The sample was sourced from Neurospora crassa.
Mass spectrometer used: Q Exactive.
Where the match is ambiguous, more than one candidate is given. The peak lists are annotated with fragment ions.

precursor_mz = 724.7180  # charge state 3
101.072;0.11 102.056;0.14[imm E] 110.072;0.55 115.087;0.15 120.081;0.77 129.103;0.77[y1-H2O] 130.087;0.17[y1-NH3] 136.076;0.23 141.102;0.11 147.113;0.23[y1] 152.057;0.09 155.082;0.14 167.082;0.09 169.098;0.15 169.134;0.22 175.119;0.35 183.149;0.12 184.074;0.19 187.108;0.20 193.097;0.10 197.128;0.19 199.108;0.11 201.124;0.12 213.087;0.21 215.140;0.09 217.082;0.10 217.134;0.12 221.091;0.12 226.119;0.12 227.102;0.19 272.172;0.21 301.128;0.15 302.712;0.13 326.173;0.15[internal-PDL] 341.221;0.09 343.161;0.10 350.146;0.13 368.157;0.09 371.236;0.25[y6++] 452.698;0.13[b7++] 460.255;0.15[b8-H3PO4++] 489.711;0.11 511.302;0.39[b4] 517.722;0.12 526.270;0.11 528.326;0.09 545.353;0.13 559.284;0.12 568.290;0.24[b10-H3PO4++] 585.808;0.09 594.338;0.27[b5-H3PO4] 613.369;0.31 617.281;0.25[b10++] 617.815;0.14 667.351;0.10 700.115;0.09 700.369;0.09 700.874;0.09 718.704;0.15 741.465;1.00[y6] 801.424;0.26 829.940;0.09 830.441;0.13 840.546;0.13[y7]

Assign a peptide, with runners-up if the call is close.
KREPT[+79.9663]PDLTDVVPVIERK (good)

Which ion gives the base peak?
Identity of m/z 741.465: y6 - the last 6 residues (PVIERK), charge 1+.

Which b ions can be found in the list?
b4, b7 and b10.

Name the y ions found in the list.
y1, y6 and y7.

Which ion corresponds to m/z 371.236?
The identity of the m/z 371.236 peak is y6++: the last 6 residues (PVIERK), charge 2+.